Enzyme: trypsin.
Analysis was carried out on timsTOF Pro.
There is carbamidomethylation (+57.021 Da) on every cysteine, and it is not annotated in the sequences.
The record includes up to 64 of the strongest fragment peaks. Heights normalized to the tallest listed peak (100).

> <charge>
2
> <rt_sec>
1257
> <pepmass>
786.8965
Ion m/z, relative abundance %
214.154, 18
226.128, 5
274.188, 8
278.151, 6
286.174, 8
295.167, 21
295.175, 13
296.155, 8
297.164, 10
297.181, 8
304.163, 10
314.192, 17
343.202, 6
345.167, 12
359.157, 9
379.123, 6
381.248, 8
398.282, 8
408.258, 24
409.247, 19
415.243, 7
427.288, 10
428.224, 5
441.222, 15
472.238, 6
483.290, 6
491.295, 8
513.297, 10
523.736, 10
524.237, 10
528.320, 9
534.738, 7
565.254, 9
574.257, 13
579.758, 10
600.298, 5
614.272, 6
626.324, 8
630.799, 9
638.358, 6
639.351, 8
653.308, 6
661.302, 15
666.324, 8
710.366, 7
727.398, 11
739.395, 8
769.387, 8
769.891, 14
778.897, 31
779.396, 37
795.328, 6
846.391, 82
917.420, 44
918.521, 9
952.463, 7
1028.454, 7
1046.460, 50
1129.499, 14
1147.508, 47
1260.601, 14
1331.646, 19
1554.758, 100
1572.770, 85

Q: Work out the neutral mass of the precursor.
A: With 1.00728 as the proton mass, (m/z − 1.00728) × 2 = 1571.778 Da.

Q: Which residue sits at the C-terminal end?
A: Arginine, symbol R.

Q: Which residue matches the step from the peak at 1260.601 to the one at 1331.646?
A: The difference is 71.045, which corresponds to alanine (A), residue mass 71.037.

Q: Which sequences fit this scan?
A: QIALTEAGQGYHER
Posterior probability: 99%
Lower-ranked matches: nothing close

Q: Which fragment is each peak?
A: 214.154 -> a2 | 286.174 -> int(ALT) | 295.175 -> b3-18 | 296.155 -> b3-17 | 304.163 -> y2 | 359.157 -> int(TEAG) | 408.258 -> b4-18 | 409.247 -> b4-17 | 441.222 -> y3 | 523.736 -> y9^2 | 524.237 -> y9^2 iso1 | 565.254 -> y10-18^2 | 574.257 -> y10^2 | 630.799 -> y11^2 | 638.358 -> b6-18 | 661.302 -> y5 | 666.324 -> y12^2 | 710.366 -> b7-17 | 727.398 -> b7 | 846.391 -> y7 | 917.420 -> y8 | 952.463 -> b10-17 | 1028.454 -> y9-18 | 1046.460 -> y9 | 1129.499 -> y10-18 | 1147.508 -> y10 | 1260.601 -> y11 | 1331.646 -> y12 | 1572.770 -> p